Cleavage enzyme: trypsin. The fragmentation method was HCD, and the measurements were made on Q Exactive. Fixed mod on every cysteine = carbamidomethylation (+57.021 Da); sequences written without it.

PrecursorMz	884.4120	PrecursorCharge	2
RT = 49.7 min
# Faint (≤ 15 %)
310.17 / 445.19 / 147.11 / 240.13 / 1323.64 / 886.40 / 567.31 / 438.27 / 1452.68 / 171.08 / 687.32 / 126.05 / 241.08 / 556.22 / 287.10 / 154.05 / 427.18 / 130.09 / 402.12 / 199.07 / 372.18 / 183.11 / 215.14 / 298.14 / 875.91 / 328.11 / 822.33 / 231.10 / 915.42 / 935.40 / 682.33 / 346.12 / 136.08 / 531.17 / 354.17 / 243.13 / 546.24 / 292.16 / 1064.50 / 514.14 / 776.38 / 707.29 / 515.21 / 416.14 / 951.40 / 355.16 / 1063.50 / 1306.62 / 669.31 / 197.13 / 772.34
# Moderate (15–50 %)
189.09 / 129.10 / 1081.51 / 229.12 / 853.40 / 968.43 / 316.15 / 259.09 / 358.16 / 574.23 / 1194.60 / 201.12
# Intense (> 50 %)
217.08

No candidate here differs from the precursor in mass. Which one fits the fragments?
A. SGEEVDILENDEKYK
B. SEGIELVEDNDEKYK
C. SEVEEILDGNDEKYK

The answer is SEVEEILDGNDEKYK, option C.

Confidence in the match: firm
What each peak is:
b2 217.08
a2 189.09
y1-H2O 129.10
y9 1081.51
internal EV 229.12
y7 853.40
y8 968.43
b3 316.15
internal EE 259.09
internal EVE 358.16
b5 574.23
y10 1194.60
internal EV-CO 201.12
y2 310.17
b4 445.19
y1 147.11
y11 1323.64
y4 567.31
y3 438.27
y12 1452.68
b6 687.32
internal EE-H2O 241.08
b5-H2O 556.22
internal DGN 287.10
b4-H2O 427.18
y1-NH3 130.09
internal DGND 402.12
b2-H2O 199.07
internal EEI 372.18
internal EI-CO 215.14
b3-H2O 298.14
prec-NH3^2 875.91
internal EE-CO 231.10
b8 915.42
y5 682.33
immonium Y 136.08
internal EEI-H2O 354.17
internal EI 243.13
a5 546.24
y2-H2O 292.16
y9-H2O M+1 1064.50
y13^2 776.38
internal GNDE 416.14
y8-NH3 951.40
y9-H2O 1063.50
y11-NH3 1306.62
b6-H2O 669.31